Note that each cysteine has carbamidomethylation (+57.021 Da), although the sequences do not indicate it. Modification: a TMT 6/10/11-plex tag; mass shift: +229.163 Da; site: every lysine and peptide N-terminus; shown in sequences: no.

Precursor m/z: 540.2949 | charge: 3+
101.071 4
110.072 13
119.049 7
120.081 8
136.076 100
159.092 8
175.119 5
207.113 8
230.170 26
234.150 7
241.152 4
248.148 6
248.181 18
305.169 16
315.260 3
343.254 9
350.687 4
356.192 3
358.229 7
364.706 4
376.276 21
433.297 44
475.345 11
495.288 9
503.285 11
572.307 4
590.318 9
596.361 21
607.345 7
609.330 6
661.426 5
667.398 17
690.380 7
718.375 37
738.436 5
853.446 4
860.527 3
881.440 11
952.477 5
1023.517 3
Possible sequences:
- ICSQYAAYGK - 99%
Monoisotopic mass: 1617.8591 Da
Precursor mass error: +2.4 ppm
Intensity explained: 68%
Bond coverage: 9 of 9
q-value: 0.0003
Order not fixed by the main ion series: none
Fragment matches:
* 136.076 = imm. Y
* 433.297 = y2
* 718.375 = b4
* 230.170 = cleaved tag
* 596.361 = y3
* 376.276 = y1
* 667.398 = y4
* 503.285 = b2
* 881.440 = b5
* 343.254 = b1
* 590.318 = b3
* 690.380 = a4
* 952.477 = b6
* 738.436 = y5
* 853.446 = a5
* 101.071 = imm. Q
* 572.307 = b3-H2O
* 315.260 = a1
* 1023.517 = b7

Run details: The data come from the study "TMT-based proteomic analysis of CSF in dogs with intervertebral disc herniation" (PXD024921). Sample from Canis lupus familiaris. The sample: material: cerebrospinal fluid; multiplexed groups: intervertebral disc herniation and healthy control, with pooled internal standard. Digestion protease: trypsin. Source instrument: Q Exactive Plus.